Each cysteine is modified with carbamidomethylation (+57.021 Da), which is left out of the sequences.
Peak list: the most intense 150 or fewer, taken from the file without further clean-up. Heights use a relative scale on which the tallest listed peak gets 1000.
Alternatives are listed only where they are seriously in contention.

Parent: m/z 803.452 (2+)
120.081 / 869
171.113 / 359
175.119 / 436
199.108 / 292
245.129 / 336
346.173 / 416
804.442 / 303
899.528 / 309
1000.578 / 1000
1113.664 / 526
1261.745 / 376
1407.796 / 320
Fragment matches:
| m/z | ion |
|---|---|
| 175.12 | y1 +R |
| 899.53 | y8 |
| 1000.58 | y9 +T |
| 1113.66 | y10 +L |
| 1407.80 | y12 +FF |
| 199.11 | b2 +TP |
| 346.17 | b3 +F |
| 171.11 | a2 |
| 245.13 | int PF |
| 120.08 | immonium F |
ID: TPFFLTQALIGELR
ID confidence: 0.90
PTMs: none
Molecular formula: C76H120N18O20
Theoretical neutral mass: 1604.8926 Da
Share of listed intensity explained: 88%
Backbone bonds with an ion: 6 of 13
Protein's organism: Caulobacter vibrioides
Precursor neutral mass: 1604.889 Da

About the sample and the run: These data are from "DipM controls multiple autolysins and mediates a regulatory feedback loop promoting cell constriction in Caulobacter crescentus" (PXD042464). Sample origin: Caulobacter vibrioides. Experimental condition: strain: NA1000 derivative; material: cells; extract: anti-FLAG co-immunoprecipitation after formaldehyde crosslinking. The proteins were cleaved with trypsin. Which instrument and fragmentation? Q Exactive Plus and HCD.